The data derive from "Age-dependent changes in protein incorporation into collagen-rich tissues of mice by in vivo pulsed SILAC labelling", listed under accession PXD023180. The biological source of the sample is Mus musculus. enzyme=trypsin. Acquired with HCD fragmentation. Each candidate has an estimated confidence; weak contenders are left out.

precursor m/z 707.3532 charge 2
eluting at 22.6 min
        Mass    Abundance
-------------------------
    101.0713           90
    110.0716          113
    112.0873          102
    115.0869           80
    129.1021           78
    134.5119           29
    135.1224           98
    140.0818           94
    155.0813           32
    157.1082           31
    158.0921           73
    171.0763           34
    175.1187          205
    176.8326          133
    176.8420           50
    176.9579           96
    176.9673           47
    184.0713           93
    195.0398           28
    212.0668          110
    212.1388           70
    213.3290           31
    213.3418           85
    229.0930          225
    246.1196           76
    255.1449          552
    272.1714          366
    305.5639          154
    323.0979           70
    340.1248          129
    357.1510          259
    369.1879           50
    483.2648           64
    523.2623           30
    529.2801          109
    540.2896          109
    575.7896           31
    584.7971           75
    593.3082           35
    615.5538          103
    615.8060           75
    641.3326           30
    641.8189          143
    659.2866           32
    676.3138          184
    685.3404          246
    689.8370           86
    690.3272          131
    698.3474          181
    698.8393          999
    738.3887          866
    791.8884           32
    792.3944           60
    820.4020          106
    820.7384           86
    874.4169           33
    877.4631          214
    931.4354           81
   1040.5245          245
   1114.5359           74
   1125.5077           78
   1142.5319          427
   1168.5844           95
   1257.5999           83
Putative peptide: NNQYRPTGPNPR
Est. probability: 99%
Not ruled out: -
Formula: C59H92N22O19
Species: Mus musculus
Termini: one end was not made by the enzyme
Order not fixed by the main ion series: Y4-R5, P9-N10
Annotated peaks:
  101.0713 imm Q
  112.0873 imm R-NH3
  155.0813 int GP
  157.1082 y1-H2O
  158.0921 y1-NH3
  175.1187 y1
  212.0668 b2-NH3
  229.0930 b2
  255.1449 y2-NH3
  272.1714 y2
  340.1248 b3-NH3
  357.1510 b3
  369.1879 y3-NH3
  483.2648 y4
  523.2623 y5-NH3
  529.2801 y9++
  540.2896 y5
  584.7971 y10-NH3++
  593.3082 y10++
  641.3326 y6
  641.8189 y11-NH3++
  659.2866 b5-NH3
  676.3138 b5
  698.3474 prec-H2O++
  698.8393 prec-NH3++
  738.3887 y7
  874.4169 b7
  877.4631 y8-NH3
  931.4354 b8
  1040.5245 y9-NH3
  1114.5359 a10
  1125.5077 b10-NH3
  1142.5319 b10
  1168.5844 y10-NH3